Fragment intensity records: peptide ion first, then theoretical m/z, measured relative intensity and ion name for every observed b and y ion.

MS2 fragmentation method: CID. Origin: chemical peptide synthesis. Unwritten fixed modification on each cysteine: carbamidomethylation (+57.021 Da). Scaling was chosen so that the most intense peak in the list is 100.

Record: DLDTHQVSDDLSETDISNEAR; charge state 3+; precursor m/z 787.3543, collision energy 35
229.118 3 b2
246.156 7 y2
288.640 3 y5^2+
344.145 4 b3
345.182 18 y6^2+
355.659 8 b6^2+
375.199 5 y3
402.696 8 y7^2+
405.193 4 b7^2+
445.193 5 b4
453.220 3 y8^2+
489.242 41 y4
506.223 15 b9^2+
517.741 4 y9^2+
561.257 11 y10^2+
563.736 10 b10^2+
576.274 96 y5
582.252 5 b5
620.278 23 b11^2+
663.794 37 b12^2+
675.313 6 y12^2+
710.310 15 b6
728.315 25 b13^2+
732.826 6 y13^2+
776.342 50 y14^2+
778.839 87 b14^2+
804.385 45 y7
809.379 18 b7
825.876 7 y15^2+
836.353 63 b15^2+
889.906 13 y16^2+
892.895 100 b16^2+
896.411 13 b8
905.432 41 y8
936.411 76 b17^2+
993.432 22 b18^2+
1008.959 12 y18^2+
1011.438 8 b9
1034.475 26 y9
1057.953 14 b19^2+
1066.472 8 y19^2+
1093.472 28 b20^2+
1121.507 12 y10
1126.465 12 b10
1234.591 1 y11
1239.549 22 b11
1326.581 4 b12
1349.618 1 y12
1455.623 3 b13
1464.645 2 y13
1671.698 1 b15

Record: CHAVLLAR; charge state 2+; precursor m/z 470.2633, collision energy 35
175.119 6 y1
246.156 8 y2
286.200 1 y5^2+
291.147 1 b5^2+
298.097 52 b2
359.240 12 y3
369.134 28 b3
383.207 1 b7^2+
390.248 20 y7^2+
472.324 1 y4
571.393 38 y5
581.286 7 b5
642.430 100 y6
694.370 5 b6
765.408 4 b7
779.489 1 y7

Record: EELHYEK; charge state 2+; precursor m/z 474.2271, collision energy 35
147.113 21 y1
255.121 2 b4^2+
259.092 32 b2
276.155 30 y2
288.642 27 y4^2+
336.653 10 b5^2+
345.184 40 y5^2+
372.177 12 b3
401.174 27 b6^2+
409.706 38 y6^2+
439.219 100 y3
509.235 21 b4
576.278 63 y4
672.299 36 b5
689.362 86 y5
801.341 54 b6
818.404 14 y6

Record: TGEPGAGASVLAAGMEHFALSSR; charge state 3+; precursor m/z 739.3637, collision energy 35
262.151 1 y2
267.156 1 y5^2+
288.119 23 b3
349.183 2 y3
385.172 1 b4
409.219 2 y7^2+
442.193 2 b5
462.267 2 y4
473.741 1 y8^2+
513.230 14 b6
533.304 2 y5
539.261 1 y9^2+
567.772 6 y10^2+
570.252 3 b7
603.290 5 y11^2+
638.809 8 y12^2+
641.289 4 b8
695.351 12 y13^2+
728.321 1 b9
744.885 3 y14^2+
788.401 30 y15^2+
817.432 3 y7
827.389 1 b10
852.430 100 y17^2+
877.912 1 b19^2+
934.454 1 b20^2+
940.473 1 b11
946.474 2 y8
977.970 1 b21^2+
1011.511 1 b12
1021.486 1 b22^2+
1077.515 1 y9
1082.548 1 b13
1134.536 2 y10
1139.569 1 b14
1205.573 1 y11
1270.610 1 b15
1276.610 1 y12
1389.694 1 y13
1575.795 1 y15

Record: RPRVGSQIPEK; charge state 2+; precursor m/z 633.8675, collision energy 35
254.161 20 b2
276.155 1 y2
327.196 1 b6^2+
373.208 33 y3
391.225 13 b7^2+
410.262 3 b3
447.767 26 b8^2+
486.292 5 y4
496.293 12 b9^2+
507.291 1 y9^2+
509.331 1 b4
555.817 6 y10^2+
560.815 100 b10^2+
566.352 4 b5
614.351 7 y5
653.384 8 b6
701.383 1 y6
758.404 3 y7
781.443 5 b7
857.473 5 y8
894.527 16 b8
991.580 1 b9
1013.574 27 y9
1110.627 14 y10
1120.622 3 b10

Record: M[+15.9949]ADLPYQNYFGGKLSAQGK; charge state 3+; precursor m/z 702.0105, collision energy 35
202.119 1 y4^2+
204.134 1 y2
219.080 5 b2
302.177 1 y6^2+
332.193 1 y3
334.107 10 b3
366.224 1 y7^2+
403.230 1 y4
423.246 1 y9^2+
447.191 10 b4
490.262 1 y5
496.780 1 y10^2+
544.244 1 b5
578.311 2 y11^2+
603.346 1 y6
635.333 4 y12^2+
699.362 1 y13^2+
707.307 1 b6
731.441 1 y7
751.343 1 b13^2+
780.894 4 y14^2+
788.462 1 y8
829.420 100 y15^2+
835.365 1 b7
845.484 1 y9
851.401 1 b15^2+
885.962 24 y16^2+
886.919 6 b16^2+
949.408 1 b8
950.949 1 b17^2+
978.994 5 y18^2+
979.459 5 b18^2+
992.552 1 y10
1112.472 1 b9
1155.616 1 y11
1259.540 1 b10
1269.659 1 y12
1316.562 1 b11

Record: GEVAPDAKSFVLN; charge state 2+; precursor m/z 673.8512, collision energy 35
187.071 1 b2
246.145 3 y2
286.140 18 b3
345.213 2 y3
354.208 1 y6^2+
357.177 10 b4
428.214 1 b9^2+
447.240 1 y8^2+
454.230 1 b5
492.282 1 y4
495.766 8 y9^2+
501.748 1 b10^2+
531.285 16 y10^2+
551.282 11 b11^2+
569.257 1 b6
579.314 3 y5
580.819 26 y11^2+
607.824 100 b12^2+
640.294 2 b7
645.340 31 y12^2+
707.409 2 y6
768.389 2 b8
778.446 1 y7
855.421 1 b9
893.473 3 y8
990.525 48 y9
1002.489 5 b10
1061.563 27 y10
1101.557 12 b11
1160.631 2 y11
1214.642 28 b12

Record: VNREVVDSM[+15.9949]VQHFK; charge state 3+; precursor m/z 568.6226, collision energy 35
214.119 1 b2
216.124 1 y3^2+
250.135 1 b4^2+
280.153 1 y4^2+
294.181 11 y2
299.669 2 b5^2+
329.687 2 y5^2+
349.203 1 b6^2+
370.220 3 b3
403.205 6 y6^2+
406.717 4 b7^2+
431.240 10 y3
446.721 44 y7^2+
450.233 3 b8^2+
499.262 4 b4
504.234 8 y8^2+
523.750 8 b9^2+
559.299 100 y4
573.285 2 b10^2+
598.331 12 b5
603.303 2 y10^2+
637.314 2 b11^2+
658.367 18 y5
697.399 14 b6
705.843 23 b12^2+
779.378 17 b13^2+
802.896 5 y13^2+
805.403 5 y6
812.426 26 b7
892.435 3 y7
899.458 2 b8
1007.461 7 y8
1046.494 2 b9
1106.530 1 y9
1145.562 1 b10
1205.598 1 y10
1273.620 1 b11

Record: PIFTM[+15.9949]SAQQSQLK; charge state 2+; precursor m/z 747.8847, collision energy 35
211.144 4 b2
260.197 14 y2
358.213 25 b3
366.206 1 y6^2+
388.255 9 y3
445.241 2 y8^2+
459.260 16 b4
475.287 59 y4
518.758 9 y9^2+
569.282 11 y10^2+
603.346 41 y5
606.296 21 b5
642.816 87 y11^2+
693.328 12 b6
699.358 13 y12^2+
731.405 65 y6
764.365 9 b7
802.442 45 y7
889.474 100 y8
892.423 24 b8
1020.482 32 b9
1036.509 50 y9
1107.514 12 b10
1137.557 73 y10
1235.573 15 b11
1284.625 85 y11
1348.657 22 b12
1397.709 3 y12

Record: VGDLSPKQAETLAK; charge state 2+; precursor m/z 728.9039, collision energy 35
218.150 3 y2
272.124 8 b3
331.234 3 y3
349.198 1 b7^2+
385.208 2 b4
413.227 1 b8^2+
432.282 14 y4
444.761 5 y8^2+
448.745 1 b9^2+
472.240 8 b5
493.287 22 y9^2+
513.267 1 b10^2+
536.803 17 y10^2+
561.324 4 y5
563.791 5 b11^2+
569.293 1 b6
593.346 40 y11^2+
620.333 2 b12^2+
632.361 10 y6
650.859 16 y12^2+
655.851 7 b13^2+
679.370 18 y13^2+
697.388 5 b7
760.420 11 y7
825.446 3 b8
888.515 6 y8
896.484 3 b9
985.568 100 y9
1025.526 13 b10
1072.600 30 y10
1126.574 7 b11
1185.684 2 y11
1239.658 10 b12
1300.711 1 y12
1310.695 12 b13
1357.732 1 y13

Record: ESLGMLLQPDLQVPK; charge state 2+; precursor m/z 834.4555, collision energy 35
244.166 7 y2
330.166 1 b3
343.234 3 y3
387.187 1 b4
471.293 2 y4
518.228 1 b5
519.303 1 y9^2+
584.377 5 y5
631.312 7 b6
641.365 1 y11^2+
669.876 2 y12^2+
699.404 8 y6
726.418 22 y13^2+
744.396 17 b7
769.934 1 y14^2+
796.456 100 y7
872.455 39 b8
924.515 34 y8
1037.599 26 y9
1084.534 1 b10
1150.683 13 y10
1197.618 4 b11
1281.724 1 y11
1325.677 8 b12
1338.745 4 y12
1424.745 61 b13
1521.798 2 b14

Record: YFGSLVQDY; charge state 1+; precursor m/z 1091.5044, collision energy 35
311.139 1 b2
368.160 3 b3
425.167 7 y3
455.193 1 b4
524.235 11 y4
568.277 13 b5
637.319 7 y5
667.345 46 b6
724.351 3 y6
781.373 16 y7
795.404 30 b7
910.430 100 b8
928.441 9 y8

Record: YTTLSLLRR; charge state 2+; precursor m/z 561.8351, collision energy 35
175.119 41 y1
265.118 19 b2
279.198 2 y4^2+
322.714 7 y5^2+
331.220 8 y2
366.166 6 b3
379.256 10 y6^2+
429.780 22 y7^2+
444.304 11 y3
479.250 5 b4
480.303 21 y8^2+
557.388 2 y4
566.282 4 b5
644.420 30 y5
679.366 2 b6
757.504 7 y6
792.450 1 b7
858.552 9 y7
948.551 100 b8
959.600 2 y8